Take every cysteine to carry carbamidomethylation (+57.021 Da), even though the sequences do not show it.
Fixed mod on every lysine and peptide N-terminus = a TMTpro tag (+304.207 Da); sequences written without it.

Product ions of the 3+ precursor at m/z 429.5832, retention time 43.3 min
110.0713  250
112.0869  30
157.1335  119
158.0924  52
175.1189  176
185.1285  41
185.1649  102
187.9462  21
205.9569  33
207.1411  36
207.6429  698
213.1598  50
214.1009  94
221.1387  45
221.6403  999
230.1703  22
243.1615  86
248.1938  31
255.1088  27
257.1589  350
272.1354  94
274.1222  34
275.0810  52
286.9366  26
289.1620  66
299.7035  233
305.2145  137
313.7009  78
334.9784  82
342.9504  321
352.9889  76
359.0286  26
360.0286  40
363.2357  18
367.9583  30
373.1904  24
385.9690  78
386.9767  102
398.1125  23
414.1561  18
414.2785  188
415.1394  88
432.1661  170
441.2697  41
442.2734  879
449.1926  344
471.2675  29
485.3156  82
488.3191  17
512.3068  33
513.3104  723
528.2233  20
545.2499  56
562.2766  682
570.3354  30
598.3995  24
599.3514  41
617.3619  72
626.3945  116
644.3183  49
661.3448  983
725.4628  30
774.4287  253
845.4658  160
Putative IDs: {"HAIVICNR": "confident, 99%"}
Elemental formula: C49[13C]7H96N16[15N]2O14S
Matched intensity: 75%
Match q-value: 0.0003
Observed mass: 1285.728 Da
Order not fixed by the main ion series: none
Fragment matches: imm. H at 110.0713, imm. R-NH3 at 112.0869, int AI-CO at 157.1335, y1-NH3 at 158.0924, y1 at 175.1189, int AI at 185.1285, int IV-CO at 185.1649, int IV at 213.1598, b1^2 at 221.6403, b2^2 at 257.1589, y2-NH3 at 272.1354, int IC at 274.1222, int CN at 275.0810, y2 at 289.1620, cleaved tag at 305.2145, b3^2 at 313.7009, b4^2 at 363.2357, int VIC at 373.1904, a1 at 414.2785, y3-NH3 at 432.1661, b1 at 442.2734, y3 at 449.1926, a2 at 485.3156, b2 at 513.3104, y4-NH3 at 545.2499, y4 at 562.2766, a3 at 598.3995, b3 at 626.3945, y5-NH3 at 644.3183, y5 at 661.3448, b4 at 725.4628, y6 at 774.4287, y7 at 845.4658

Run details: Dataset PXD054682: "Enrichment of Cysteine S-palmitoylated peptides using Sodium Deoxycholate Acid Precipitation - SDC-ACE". The study's record names Acyrthosiphon pisum and Mus musculus. Conditions of this sample: material: tissue membrane protein fraction (pooled TMT mix of six tissues); tmt channels: kidney, heart, brain, liver, brown adipose tissue, white adipose tissue (2 replicates each), tissue mixture; extract: SDC-ACE enriched de-palmitoylated peptides; method: TMTpro labelling, high pH RP fractionation, Orbitrap Exploris 480, HCD; fraction: high pH fraction 05. Digestion: trypsin. Precursors were fragmented using HCD.